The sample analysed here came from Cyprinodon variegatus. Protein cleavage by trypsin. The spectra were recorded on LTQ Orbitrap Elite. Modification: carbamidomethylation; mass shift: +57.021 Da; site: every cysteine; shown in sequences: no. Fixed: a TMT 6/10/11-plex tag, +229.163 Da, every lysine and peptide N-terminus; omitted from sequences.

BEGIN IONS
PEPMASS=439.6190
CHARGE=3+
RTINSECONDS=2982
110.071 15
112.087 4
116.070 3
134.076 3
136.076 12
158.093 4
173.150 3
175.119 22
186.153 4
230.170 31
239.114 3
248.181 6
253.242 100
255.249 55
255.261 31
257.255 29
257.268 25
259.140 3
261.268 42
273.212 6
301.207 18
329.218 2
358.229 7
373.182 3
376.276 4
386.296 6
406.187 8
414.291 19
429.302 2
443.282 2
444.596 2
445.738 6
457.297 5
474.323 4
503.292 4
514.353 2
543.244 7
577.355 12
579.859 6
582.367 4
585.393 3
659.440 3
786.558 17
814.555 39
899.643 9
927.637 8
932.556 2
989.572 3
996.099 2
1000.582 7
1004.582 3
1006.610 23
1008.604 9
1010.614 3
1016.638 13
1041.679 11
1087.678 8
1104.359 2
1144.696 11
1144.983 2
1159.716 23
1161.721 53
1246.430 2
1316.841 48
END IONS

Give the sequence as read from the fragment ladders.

With a charge of 3+, the precursor at m/z 439.6190 amounts to 1315.835 Da as a neutral molecule.

y ladder from the C-terminus, baseline water + proton = 19.018:
y1 175.119: +156.101 = R
y 503.292: +328.173 = an open gap
y 1016.638: +513.346 = a gap that could be K(+229.16) + R
Interval from the last y ion to the full peptide (MH+): 300.20 = A with the terminal +229.16

Series: b; read from: N-terminus; start: a proton (1.007):
b1 301.207: +300.200 = A with the terminal +229.16
b2 358.229: +57.022 = G
b3 457.297: +99.068 = V
b4 814.555: +357.258 = K(+229.16)
b5 927.637: +113.082 = L/I
b6 1041.679: +114.042 = N
Remainder from the last b ion to MH+ minus water: 257.15 = a gap that could be R + T

b 1041.679 plus y 175.119 differs from the neutral mass plus two protons by 101.05 = T

The peptide assignment is AGVKINTR, for which the calculated mass is 1315.834 Da. Telling L from I takes more than these masses.

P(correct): 0.99
Labelled peaks:
112.09: Imm-R-NH3
158.09: y1-NH3
175.12: y1
230.17: whole tag
259.14: y2-NH3
273.21: a1
301.21: b1
358.23: b2
373.18: y3-NH3
429.30: a3
457.30: b3
503.29: y4
786.56: a4
814.56: b4
899.64: a5
927.64: b5
1016.64: y7
1041.68: b6
1316.84: prec